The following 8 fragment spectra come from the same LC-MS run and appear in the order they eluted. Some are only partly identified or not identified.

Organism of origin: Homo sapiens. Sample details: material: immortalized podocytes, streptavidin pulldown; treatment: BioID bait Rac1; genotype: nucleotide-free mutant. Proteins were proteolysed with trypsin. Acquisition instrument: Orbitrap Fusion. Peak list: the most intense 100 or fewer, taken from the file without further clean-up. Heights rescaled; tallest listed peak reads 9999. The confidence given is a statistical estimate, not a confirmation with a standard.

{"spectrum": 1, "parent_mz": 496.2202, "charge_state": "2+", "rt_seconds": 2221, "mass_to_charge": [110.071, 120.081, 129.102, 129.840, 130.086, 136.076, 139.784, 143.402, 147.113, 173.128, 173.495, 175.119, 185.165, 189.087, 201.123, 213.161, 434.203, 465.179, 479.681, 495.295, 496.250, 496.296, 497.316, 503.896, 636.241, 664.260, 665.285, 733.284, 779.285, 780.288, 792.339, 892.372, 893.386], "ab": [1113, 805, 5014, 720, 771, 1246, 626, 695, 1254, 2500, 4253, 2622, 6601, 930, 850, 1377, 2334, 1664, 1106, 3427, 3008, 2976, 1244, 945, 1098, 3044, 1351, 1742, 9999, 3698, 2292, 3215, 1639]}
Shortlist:
1. VLDS[+27.9949]DGSDR, 85%
Measured neutral mass: 990.426 Da
Peaks accounted for:
- y1, 175.119
- y4, 434.203
- y6, 664.260
- y7, 779.285
- y8, 892.372
- b2, 213.161
- a2, 185.165
- y7+i, 780.288

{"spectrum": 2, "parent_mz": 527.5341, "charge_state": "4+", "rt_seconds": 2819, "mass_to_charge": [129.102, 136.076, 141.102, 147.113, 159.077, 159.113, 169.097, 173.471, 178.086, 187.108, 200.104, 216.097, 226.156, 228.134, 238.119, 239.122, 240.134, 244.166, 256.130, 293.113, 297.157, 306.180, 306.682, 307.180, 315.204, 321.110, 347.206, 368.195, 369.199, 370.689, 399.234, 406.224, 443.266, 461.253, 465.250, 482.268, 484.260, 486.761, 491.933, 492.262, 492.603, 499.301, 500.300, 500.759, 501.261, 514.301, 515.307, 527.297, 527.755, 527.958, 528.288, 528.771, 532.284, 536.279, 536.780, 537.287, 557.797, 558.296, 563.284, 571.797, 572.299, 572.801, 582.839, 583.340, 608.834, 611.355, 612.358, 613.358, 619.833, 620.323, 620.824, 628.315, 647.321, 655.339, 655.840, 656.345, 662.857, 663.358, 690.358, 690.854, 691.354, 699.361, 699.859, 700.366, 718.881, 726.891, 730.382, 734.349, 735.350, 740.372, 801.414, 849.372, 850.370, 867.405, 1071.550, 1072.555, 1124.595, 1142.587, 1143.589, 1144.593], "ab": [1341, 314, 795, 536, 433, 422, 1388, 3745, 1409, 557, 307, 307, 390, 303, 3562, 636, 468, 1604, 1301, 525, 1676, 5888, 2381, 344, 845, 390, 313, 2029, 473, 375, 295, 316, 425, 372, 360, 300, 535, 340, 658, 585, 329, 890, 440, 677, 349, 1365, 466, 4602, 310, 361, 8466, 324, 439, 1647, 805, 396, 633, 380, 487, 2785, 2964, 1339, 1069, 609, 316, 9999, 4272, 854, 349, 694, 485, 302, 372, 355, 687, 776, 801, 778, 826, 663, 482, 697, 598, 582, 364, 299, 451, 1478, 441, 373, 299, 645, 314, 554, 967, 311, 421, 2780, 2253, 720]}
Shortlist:
1. AKDQTK[+58.0055]AQAAAPASVPAQAPK, 55%
2. AK[+58.0055]DQTKAQAAAPASVPAQAPK, 15%
Measured neutral mass: 2106.107 Da
Peaks accounted for (first sequence):
- y1, 147.113
- y2, 244.166
- y3, 315.204
- y4, 443.266
- y5, 514.301
- y6, 611.355
- y6^2, 306.180
- y8^2, 399.234
- b6, 730.382
- b7, 801.414
- b9^2, 500.759
- b10, 1071.550
- b10^2, 536.279
- b11, 1142.587
- b11^2, 571.797
- b12^2, 620.323
- b13^2, 655.840
- b14^2, 699.361
- y1-H2O, 129.102
- y2-H2O, 226.156
- y7-NH3^2, 347.206
- b3-H2O, 297.157
- b11-NH3^2, 563.284
- b14-H2O^2, 690.358
- internal AP-CO, 141.102
- internal AS, 159.077
- internal SV-CO, 159.113
- internal AP, 169.097
- internal SV, 187.108
- internal AQ, 200.104
- internal PAS-H2O, 238.119
- internal AAP, 240.134
- internal PAS, 256.130
- internal PAQA, 368.195
- internal PAQAP, 465.250
- internal PAS-H2O+i, 239.122
- y6^2+i, 306.682
- y6^2+2i, 307.180
- internal PAQA+i, 369.199
- b9^2+i, 501.261
- y5+i, 515.307
- b10^2+i, 536.780
- b11^2+i, 572.299
- b11^2+2i, 572.801
- y6+i, 612.358
- y6+2i, 613.358
- b12^2+i, 620.824
- b13^2+i, 656.345
- b14-H2O^2+i, 690.854
- b14-H2O^2+2i, 691.354
- b14^2+i, 699.859
- b14^2+2i, 700.366
- b10+i, 1072.555
- b11+i, 1143.589
- b11+2i, 1144.593

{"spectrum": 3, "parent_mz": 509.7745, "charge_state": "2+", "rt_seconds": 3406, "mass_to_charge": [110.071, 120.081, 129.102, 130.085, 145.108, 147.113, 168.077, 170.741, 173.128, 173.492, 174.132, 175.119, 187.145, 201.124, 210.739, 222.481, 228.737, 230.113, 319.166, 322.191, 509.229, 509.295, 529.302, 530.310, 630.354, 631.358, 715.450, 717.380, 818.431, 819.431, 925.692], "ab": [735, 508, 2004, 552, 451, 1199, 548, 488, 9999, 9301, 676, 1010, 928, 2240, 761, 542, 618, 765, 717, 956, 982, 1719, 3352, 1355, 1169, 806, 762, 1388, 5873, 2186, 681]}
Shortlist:
1. SITSTPLS[+27.9949]GK, 85%
Measured neutral mass: 1017.534 Da
Peaks accounted for:
- y1, 147.113
- y3, 319.166
- y5, 529.302
- y6, 630.354
- y7, 717.380
- y8, 818.431
- b2, 201.124
- y1-H2O, 129.102
- y1-NH3, 130.085
- a2, 173.128
- a2+i, 174.132
- y5+i, 530.310
- y6+i, 631.358
- y8+i, 819.431

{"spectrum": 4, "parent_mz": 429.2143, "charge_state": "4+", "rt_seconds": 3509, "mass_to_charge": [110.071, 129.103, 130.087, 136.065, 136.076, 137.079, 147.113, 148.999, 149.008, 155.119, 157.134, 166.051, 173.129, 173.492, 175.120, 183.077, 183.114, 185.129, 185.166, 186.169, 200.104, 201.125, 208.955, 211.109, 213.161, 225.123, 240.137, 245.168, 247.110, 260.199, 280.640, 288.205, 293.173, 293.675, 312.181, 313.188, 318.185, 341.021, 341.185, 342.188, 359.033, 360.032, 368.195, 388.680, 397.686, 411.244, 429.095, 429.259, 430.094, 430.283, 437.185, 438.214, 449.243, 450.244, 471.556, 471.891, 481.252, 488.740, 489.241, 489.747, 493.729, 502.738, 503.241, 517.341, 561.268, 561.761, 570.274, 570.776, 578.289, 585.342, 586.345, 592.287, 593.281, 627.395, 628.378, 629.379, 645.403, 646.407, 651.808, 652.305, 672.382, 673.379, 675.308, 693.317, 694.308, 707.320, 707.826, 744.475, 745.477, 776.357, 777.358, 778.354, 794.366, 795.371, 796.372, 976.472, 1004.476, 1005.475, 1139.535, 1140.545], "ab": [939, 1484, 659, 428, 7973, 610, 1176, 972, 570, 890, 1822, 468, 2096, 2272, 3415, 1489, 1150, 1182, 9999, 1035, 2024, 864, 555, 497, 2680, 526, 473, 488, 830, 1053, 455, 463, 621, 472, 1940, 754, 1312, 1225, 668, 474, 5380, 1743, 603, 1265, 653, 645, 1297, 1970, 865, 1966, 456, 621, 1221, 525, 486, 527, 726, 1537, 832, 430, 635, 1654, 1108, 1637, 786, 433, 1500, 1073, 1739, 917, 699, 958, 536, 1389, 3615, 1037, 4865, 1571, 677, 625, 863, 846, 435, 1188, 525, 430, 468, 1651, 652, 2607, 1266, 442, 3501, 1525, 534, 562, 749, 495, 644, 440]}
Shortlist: unassigned
Measured neutral mass: 1712.828 Da

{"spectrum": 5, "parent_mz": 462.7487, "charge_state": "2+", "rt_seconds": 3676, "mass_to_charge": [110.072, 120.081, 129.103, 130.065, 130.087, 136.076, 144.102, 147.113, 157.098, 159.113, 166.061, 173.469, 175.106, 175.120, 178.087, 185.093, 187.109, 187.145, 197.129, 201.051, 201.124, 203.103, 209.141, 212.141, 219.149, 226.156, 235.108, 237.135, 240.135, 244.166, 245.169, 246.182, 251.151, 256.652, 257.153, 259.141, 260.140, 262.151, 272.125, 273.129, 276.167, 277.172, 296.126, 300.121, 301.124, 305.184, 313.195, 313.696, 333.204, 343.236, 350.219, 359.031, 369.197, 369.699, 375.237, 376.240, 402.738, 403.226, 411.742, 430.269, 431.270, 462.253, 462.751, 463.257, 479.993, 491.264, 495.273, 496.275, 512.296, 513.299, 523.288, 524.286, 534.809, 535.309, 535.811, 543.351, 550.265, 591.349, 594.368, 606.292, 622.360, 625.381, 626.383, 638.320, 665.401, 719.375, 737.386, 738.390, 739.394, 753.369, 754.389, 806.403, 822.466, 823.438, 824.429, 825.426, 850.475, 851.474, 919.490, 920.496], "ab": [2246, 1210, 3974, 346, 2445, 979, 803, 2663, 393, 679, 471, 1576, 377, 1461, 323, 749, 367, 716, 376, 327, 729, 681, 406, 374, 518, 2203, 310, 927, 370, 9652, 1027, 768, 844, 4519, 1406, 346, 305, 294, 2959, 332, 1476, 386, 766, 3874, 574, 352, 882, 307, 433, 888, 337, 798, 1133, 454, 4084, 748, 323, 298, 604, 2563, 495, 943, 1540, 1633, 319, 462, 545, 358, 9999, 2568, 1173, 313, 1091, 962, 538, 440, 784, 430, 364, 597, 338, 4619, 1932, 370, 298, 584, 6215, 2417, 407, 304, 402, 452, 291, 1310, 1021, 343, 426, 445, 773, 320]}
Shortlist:
1. [+27.9949]-GDVIHVTR, 85%
Measured neutral mass: 923.483 Da
Peaks accounted for:
- y1, 175.120
- y2, 276.167
- y3, 375.237
- y4, 512.296
- y4^2, 256.652
- y5, 625.381
- y5^2, 313.195
- b2, 201.051
- b3, 300.121
- b5, 550.265
- y2-NH3, 259.141
- y4-NH3, 495.273
- a3, 272.125
- precursor^2, 462.751
- internal VIH, 350.219
- immonium H, 110.072
- y4^2+i, 257.153
- a3+i, 273.129
- y2+i, 277.172
- b3+i, 301.124
- y5^2+i, 313.696
- y3+i, 376.240
- precursor^2+i, 463.257
- y4-NH3+i, 496.275
- y4+i, 513.299
- y5+i, 626.383

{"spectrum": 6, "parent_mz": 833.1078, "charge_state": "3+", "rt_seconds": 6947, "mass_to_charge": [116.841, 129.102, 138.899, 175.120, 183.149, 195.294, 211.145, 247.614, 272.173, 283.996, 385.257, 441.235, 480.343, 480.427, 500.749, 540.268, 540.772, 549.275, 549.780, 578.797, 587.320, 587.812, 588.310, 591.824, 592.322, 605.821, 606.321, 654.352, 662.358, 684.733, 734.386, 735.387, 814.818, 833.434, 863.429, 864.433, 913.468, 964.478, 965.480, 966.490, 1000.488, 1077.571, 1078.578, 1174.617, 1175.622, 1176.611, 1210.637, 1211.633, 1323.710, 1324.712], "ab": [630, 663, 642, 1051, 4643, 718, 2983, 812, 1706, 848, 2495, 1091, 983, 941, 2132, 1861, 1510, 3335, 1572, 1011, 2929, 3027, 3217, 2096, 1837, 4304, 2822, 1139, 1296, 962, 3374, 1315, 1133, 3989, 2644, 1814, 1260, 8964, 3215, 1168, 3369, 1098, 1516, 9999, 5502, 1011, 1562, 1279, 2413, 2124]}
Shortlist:
1. VTGNFK[+58.0055]HASPILPITEFSDIPR, 65%
Measured neutral mass: 2496.302 Da
Peaks accounted for:
- y1, 175.120
- y2, 272.173
- y3, 385.257
- y5, 587.320
- y6, 734.386
- y7, 863.429
- y8, 964.478
- y9, 1077.571
- y10, 1174.617
- y10^2, 587.812
- b9, 1000.488
- b9^2, 500.749
- b10^2, 549.275
- b11, 1210.637
- b11^2, 605.821
- b12, 1323.710
- b12^2, 662.358
- b10-H2O^2, 540.268
- internal PI-CO, 183.149
- internal PI, 211.145
- internal PITE, 441.235
- b10-H2O^2+i, 540.772
- b10^2+i, 549.780
- y10^2+i, 588.310
- b11^2+i, 606.321
- y6+i, 735.387
- y7+i, 864.433
- y8+i, 965.480
- y8+2i, 966.490
- y10+i, 1175.622
- b11+i, 1211.633
- b12+i, 1324.712

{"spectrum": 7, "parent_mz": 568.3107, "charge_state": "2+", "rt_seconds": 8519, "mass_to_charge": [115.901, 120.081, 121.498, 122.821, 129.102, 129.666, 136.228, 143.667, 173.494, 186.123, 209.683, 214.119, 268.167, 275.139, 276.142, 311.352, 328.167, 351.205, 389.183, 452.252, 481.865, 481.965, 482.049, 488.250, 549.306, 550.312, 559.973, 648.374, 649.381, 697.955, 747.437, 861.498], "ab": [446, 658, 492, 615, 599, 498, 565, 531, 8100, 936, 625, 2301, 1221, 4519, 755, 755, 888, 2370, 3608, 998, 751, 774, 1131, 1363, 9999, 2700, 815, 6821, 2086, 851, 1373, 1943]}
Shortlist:
1. [+27.9949]-FVNVVPTFGK, 90%
Measured neutral mass: 1134.607 Da
Peaks accounted for:
- y3, 351.205
- y4, 452.252
- y5, 549.306
- y6, 648.374
- y7, 747.437
- y8, 861.498
- b2, 275.139
- b3, 389.183
- b4, 488.250
- y1-H2O, 129.102
- y2-H2O, 186.123
- internal VN, 214.119
- immonium F, 120.081
- b2+i, 276.142
- y5+i, 550.312
- y6+i, 649.381

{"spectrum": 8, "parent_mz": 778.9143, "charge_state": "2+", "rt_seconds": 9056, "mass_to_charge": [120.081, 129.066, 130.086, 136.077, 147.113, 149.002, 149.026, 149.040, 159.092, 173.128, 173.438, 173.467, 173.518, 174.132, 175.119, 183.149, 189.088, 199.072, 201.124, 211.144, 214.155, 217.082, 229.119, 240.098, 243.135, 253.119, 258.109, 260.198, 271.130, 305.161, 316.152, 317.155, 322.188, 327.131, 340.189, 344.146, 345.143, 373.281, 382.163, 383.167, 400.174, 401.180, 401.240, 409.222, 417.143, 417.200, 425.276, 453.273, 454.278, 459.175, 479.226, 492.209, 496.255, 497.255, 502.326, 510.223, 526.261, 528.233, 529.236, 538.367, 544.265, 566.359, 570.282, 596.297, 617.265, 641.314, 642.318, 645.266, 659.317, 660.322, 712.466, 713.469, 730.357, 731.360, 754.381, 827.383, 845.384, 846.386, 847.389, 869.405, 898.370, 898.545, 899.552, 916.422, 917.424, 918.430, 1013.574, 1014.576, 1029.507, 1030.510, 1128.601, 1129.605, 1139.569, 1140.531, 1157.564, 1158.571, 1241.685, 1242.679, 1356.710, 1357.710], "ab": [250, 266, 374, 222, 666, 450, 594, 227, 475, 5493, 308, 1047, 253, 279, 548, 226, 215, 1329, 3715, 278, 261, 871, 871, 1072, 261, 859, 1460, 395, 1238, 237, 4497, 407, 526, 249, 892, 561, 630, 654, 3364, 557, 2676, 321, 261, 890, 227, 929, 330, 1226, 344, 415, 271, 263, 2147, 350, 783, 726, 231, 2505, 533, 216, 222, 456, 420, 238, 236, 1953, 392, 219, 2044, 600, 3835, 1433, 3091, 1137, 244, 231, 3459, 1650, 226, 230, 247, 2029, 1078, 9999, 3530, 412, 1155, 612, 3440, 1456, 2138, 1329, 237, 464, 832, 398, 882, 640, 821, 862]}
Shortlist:
1. SLDLDDWPVE[+14.0157]LIK, 30%
Measured neutral mass: 1555.814 Da
Peaks accounted for:
- y1, 147.113
- y2, 260.198
- y3, 373.281
- y6, 712.466
- y7, 898.545
- y8, 1013.574
- y9, 1128.601
- y10, 1241.685
- y11, 1356.710
- b2, 201.124
- b3, 316.152
- b5, 544.265
- y1-NH3, 130.086
- a2, 173.128
- internal PVE[+14.0157], 340.189
- internal DLD, 344.146
- internal DDW, 417.143
- internal PVE[+14.0157]L, 453.273
- internal DLDD, 459.175
- internal PVE[+14.0157]LI, 566.359
- immonium W, 159.092
- b3+i, 317.155
- internal PVE[+14.0157]L+i, 454.278
- y6+i, 713.469
- y7+i, 899.552
- y8+i, 1014.576
- y9+i, 1129.605
- y10+i, 1242.679
- y11+i, 1357.710